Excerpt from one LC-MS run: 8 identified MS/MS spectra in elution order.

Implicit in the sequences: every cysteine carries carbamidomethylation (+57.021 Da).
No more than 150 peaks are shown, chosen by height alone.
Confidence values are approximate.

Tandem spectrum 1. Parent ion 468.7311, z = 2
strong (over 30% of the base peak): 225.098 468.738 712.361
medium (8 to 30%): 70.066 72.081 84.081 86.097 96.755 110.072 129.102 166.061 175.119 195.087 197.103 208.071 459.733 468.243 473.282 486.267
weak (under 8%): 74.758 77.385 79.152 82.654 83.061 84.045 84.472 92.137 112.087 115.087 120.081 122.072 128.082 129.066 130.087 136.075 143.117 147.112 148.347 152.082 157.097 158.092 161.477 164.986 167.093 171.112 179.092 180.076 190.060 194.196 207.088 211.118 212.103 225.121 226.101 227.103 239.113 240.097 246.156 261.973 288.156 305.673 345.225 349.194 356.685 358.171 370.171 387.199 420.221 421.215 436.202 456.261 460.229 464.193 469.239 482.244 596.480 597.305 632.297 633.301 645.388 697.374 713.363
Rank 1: SHPEVPDR
Match confidence: probable
PTMs: none; Chemical formula: C39H61N13O14; Precursor mass error: +1.7 ppm; Share of listed intensity explained: 46%
Fragment ions: 70.066 (immonium P), 72.081 (immonium V), 84.045 (immonium E-H2O), 110.072 (immonium H), 112.087 (immonium R-NH3), 158.092 (y1-NH3), 175.119 (y1), 197.103 (a2), 207.088 (b2-H2O), 225.098 (b2), 226.101 (b2 M+1), 227.103 (int PE), 356.685 (y6 2+), 370.171 (y3-NH3), 387.199 (y3), 486.267 (y4), 712.361 (y6), 713.363 (y6 M+1)

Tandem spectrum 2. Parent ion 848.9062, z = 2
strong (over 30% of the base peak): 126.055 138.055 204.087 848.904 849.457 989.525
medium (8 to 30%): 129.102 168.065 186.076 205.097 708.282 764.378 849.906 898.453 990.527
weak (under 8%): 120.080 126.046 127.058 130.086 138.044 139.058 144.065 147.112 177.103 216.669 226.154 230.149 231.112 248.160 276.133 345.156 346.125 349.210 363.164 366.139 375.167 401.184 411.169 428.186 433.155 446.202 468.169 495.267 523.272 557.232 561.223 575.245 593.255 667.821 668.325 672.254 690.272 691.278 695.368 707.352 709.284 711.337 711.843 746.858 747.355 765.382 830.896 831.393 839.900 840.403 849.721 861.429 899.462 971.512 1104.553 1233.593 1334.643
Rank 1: FGASTEDPKGPSSSTTK
Match confidence: confident
PTMs: none; Chemical formula: C71H113N19O29; Precursor mass error: +1.6 ppm; Share of listed intensity explained: 44%
Fragment ions: 120.080 (immonium F), 129.102 (y1-H2O), 130.086 (y1-NH3), 147.112 (y1), 177.103 (a2), 205.097 (b2), 230.149 (y2-H2O), 248.160 (y2), 276.133 (b3), 345.156 (b4-H2O), 346.125 (int TED), 349.210 (y3), 363.164 (b4), 433.155 (int STED), 446.202 (b5-H2O), 495.267 (y10 2+), 523.272 (y5), 575.245 (b6-H2O), 593.255 (b6), 667.821 (y13 2+), 668.325 (y13 2+ M+1), 690.272 (b7-H2O), 691.278 (b7-H2O M+1), 707.352 (y7), 708.282 (b7), 709.284 (b7 M+1), 711.337 (y14 2+), 711.843 (y14 2+ M+1), 746.858 (y15 2+), 747.355 (y15 2+ M+1), 764.378 (y8), 765.382 (y8 M+1), 839.900 (p-H2O 2+), 840.403 (p-H2O 2+ M+1), 848.904 (p 2+), 971.512 (y10-H2O), 989.525 (y10), 990.527 (y10 M+1), 1104.553 (y11), 1233.593 (y12), 1334.643 (y13)

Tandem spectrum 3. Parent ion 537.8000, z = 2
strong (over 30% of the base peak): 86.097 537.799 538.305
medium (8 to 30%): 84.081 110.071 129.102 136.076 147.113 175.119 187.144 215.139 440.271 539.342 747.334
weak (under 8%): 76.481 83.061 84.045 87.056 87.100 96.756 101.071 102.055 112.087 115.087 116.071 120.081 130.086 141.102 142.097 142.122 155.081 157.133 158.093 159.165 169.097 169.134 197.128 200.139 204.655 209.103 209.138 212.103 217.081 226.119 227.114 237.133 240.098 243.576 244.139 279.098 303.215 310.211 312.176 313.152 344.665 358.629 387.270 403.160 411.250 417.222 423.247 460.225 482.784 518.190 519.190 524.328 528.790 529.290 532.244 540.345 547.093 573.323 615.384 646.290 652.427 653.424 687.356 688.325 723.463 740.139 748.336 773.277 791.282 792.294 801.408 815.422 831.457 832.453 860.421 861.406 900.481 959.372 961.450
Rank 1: SRSEVELVR
Match confidence: probable
PTMs: none; Chemical formula: C44H79N15O16; Precursor mass error: +2.3 ppm; Share of listed intensity explained: 50%
Fragment ions: 84.045 (immonium E-H2O), 86.097 (immonium L/I), 87.100 (immonium L/I M+1), 102.055 (immonium E), 112.087 (immonium R-NH3), 158.093 (y1-NH3), 175.119 (y1), 227.114 (b2-NH3), 244.139 (b2), 344.665 (b6 2+), 387.270 (y3), 528.790 (p-H2O 2+), 529.290 (p-NH3 2+), 537.799 (p 2+), 538.305 (p 2+ M+1), 615.384 (y5), 688.325 (b6), 801.408 (b7), 831.457 (y7), 832.453 (y7 M+1), 900.481 (b8)

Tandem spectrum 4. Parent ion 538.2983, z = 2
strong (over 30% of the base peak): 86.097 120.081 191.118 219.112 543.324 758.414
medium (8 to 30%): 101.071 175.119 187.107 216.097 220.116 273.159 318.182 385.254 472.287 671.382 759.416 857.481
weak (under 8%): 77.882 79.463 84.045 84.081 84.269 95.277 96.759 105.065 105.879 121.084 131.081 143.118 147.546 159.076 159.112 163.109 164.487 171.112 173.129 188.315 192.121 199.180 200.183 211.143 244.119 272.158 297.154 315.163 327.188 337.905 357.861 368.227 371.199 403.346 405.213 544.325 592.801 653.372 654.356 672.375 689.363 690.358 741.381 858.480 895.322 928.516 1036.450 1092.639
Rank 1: FAVSQASPIR
Match confidence: confident
PTMs: none; Chemical formula: C48H78N14O14; Precursor mass error: -0.1 ppm; Share of listed intensity explained: 90%
Fragment ions: 84.045 (immonium Q-NH3), 86.097 (immonium L/I), 101.071 (immonium Q), 120.081 (immonium F), 121.084 (immonium F M+1), 131.081 (int AS-CO), 143.118 (int AV-CO), 159.076 (int AS), 159.112 (int VS-CO), 171.112 (int AV), 175.119 (y1), 187.107 (int VS), 191.118 (a2), 192.121 (a2 M+1), 211.143 (int PI), 216.097 (int SQ), 219.112 (b2), 220.116 (b2 M+1), 297.154 (int VSQ-H2O), 315.163 (int VSQ), 318.182 (b3), 327.188 (y6-H2O 2+), 368.227 (y3-NH3), 371.199 (y7-NH3 2+), 385.254 (y3), 405.213 (b4), 472.287 (y4), 543.324 (y5), 544.325 (y5 M+1), 653.372 (y6-H2O), 654.356 (y6-NH3), 671.382 (y6), 741.381 (y7-NH3), 758.414 (y7), 759.416 (y7 M+1), 857.481 (y8), 858.480 (y8 M+1), 928.516 (y9)

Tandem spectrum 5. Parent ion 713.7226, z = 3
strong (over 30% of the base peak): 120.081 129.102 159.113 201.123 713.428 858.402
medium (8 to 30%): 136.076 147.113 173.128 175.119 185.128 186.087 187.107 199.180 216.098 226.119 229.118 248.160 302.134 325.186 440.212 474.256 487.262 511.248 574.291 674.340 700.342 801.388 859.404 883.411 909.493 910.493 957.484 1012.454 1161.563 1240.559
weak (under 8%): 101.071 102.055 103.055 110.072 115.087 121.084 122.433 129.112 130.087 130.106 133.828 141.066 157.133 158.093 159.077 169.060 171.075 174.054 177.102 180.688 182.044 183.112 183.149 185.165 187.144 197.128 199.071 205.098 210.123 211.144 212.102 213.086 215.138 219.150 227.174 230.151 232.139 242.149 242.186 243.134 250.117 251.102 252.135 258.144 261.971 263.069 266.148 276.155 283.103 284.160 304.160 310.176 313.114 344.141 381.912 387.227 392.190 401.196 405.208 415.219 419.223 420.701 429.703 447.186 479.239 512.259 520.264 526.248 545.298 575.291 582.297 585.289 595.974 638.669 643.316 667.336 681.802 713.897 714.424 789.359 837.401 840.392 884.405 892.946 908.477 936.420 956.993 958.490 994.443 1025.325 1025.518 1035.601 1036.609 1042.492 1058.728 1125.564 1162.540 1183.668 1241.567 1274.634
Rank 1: ILKPQVDAIGFVGTGTHTER
Match confidence: confident
PTMs: none; Chemical formula: C95H155N27O29; Precursor mass error: -1.1 ppm; Share of listed intensity explained: 32%
Fragment ions: 101.071 (immonium Q), 102.055 (immonium E), 110.072 (immonium H), 120.081 (immonium F), 121.084 (immonium F M+1), 129.112 (immonium R), 158.093 (y1-NH3), 175.119 (y1), 199.180 (a2), 216.098 (int GTG), 227.174 (b2), 242.149 (int AIG), 258.144 (int VGT), 304.160 (y2), 325.186 (int PQV), 392.190 (y7-H2O 2+), 401.196 (y7 2+), 405.208 (y3), 420.701 (y8-H2O 2+), 429.703 (y8 2+), 440.212 (int PQVD), 479.239 (y9 2+), 511.248 (int PQVDA), 643.316 (y5), 700.342 (y6), 801.388 (y7), 840.392 (y8-H2O), 858.402 (y8), 859.404 (y8 M+1), 892.946 (y17 2+), 909.493 (b18-H2O 2+), 956.993 (y18 2+), 957.484 (y9), 958.490 (y9 M+1), 1035.601 (b10), 1036.609 (b10 M+1), 1161.563 (y11), 1274.634 (y12)

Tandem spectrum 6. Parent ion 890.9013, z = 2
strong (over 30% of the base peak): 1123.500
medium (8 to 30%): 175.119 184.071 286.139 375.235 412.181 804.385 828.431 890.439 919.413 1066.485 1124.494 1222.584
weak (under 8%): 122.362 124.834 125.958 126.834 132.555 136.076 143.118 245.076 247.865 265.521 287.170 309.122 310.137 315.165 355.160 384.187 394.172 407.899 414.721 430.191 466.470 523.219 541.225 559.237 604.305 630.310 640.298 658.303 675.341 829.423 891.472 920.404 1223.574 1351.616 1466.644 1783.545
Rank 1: GSGLDEVGFDEANDTVR
Match confidence: confident
PTMs: none; Chemical formula: C73H113N21O31; Precursor mass error: -1.7 ppm; Share of listed intensity explained: 75%
Fragment ions: 175.119 (y1), 184.071 (b3-H2O), 245.076 (int DE), 286.139 (int GLD), 287.170 (a4), 315.165 (b4), 375.235 (y3), 412.181 (b5-H2O), 430.191 (b5), 541.225 (b6-H2O), 559.237 (b6), 604.305 (y5), 630.310 (a7), 640.298 (b7-H2O), 658.303 (b7), 675.341 (y6), 804.385 (y7), 919.413 (y8), 1066.485 (y9), 1123.500 (y10), 1124.494 (y10 M+1), 1222.584 (y11), 1351.616 (y12), 1466.644 (y13)

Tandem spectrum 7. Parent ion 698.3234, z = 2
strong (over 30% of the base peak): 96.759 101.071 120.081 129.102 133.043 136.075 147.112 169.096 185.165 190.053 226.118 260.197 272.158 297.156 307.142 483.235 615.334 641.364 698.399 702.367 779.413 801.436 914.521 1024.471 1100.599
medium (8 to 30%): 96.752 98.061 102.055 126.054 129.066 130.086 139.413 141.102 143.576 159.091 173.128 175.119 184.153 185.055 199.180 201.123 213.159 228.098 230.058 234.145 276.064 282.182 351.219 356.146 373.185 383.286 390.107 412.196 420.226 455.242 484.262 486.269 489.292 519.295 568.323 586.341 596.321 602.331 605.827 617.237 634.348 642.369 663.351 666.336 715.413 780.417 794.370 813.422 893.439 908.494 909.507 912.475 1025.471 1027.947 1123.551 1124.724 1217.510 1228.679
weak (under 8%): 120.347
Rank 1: CDNNILM(ox)VLCK
Match confidence: confident
PTMs: oxidation on M7; Chemical formula: C56H98N16O19S3; Precursor mass error: -2.4 ppm; Share of listed intensity explained: 20%
Fragment ions: 129.102 (y1-H2O), 130.086 (y1-NH3), 133.043 (a1), 147.112 (y1), 276.064 (b2), 307.142 (y2), 390.107 (b3), 420.226 (y3), 519.295 (y4), 602.331 (y5-CH4SO), 617.237 (b5), 666.336 (y5), 715.413 (y6-CH4SO), 779.413 (y6), 780.417 (y6 M+1)
Likely also present: APQWIVSPEEIK/2 at m/z 698.88, with 169.096 (b2), 260.197 (y2), 297.156 (b3), 483.235 (b4), 596.321 (b5), 615.334 (y5), 702.367 (y6), 801.436 (y7), 914.521 (y8), 1100.599 (y9)

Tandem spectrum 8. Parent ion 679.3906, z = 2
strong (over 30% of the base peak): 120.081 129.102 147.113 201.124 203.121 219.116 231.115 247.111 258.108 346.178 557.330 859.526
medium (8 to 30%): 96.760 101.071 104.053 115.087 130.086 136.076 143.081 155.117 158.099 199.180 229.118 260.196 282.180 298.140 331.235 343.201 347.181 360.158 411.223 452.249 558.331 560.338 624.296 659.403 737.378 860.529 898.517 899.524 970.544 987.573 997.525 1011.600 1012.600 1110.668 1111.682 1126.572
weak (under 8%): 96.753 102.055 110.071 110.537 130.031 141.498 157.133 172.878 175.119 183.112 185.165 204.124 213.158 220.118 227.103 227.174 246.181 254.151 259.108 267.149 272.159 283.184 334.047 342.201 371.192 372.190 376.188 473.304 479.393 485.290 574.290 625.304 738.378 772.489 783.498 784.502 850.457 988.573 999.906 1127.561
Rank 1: AADIQSLVSNLVK
Match confidence: confident
PTMs: none; Chemical formula: C59H104N16O20; Precursor mass error: +4.0 ppm; Share of listed intensity explained: 26%
Fragment ions: 101.071 (immonium Q), 115.087 (a2), 129.102 (y1-H2O), 130.086 (y1-NH3), 143.081 (b2), 147.113 (y1), 246.181 (y2), 258.108 (b3), 259.108 (b3 M+1), 371.192 (b4), 473.304 (y4), 485.290 (y9-H2O 2+), 560.338 (y5), 659.403 (y6), 772.489 (y7), 859.526 (y8), 860.529 (y8 M+1), 970.544 (y9-NH3), 987.573 (y9), 988.573 (y9 M+1)
Likely also present: M(ox)VVLDLIPEAIK/2 at m/z 678.90, with 247.111 (b2), 260.196 (y2), 331.235 (y3), 346.178 (b3), 557.330 (y5), 574.290 (b5), 783.498 (y7), 898.517 (y8), 1011.600 (y9), 1110.668 (y10)

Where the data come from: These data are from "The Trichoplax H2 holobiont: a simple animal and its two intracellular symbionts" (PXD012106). Sample from Trichoplax sp. H2. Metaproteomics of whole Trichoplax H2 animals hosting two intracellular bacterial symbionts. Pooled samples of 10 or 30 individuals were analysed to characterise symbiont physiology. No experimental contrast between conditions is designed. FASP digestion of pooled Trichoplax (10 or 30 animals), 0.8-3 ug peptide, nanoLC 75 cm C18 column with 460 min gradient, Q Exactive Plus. Recorded for this sample: material: whole animals. Digestion protease: trypsin. MS/MS fragmentation: HCD.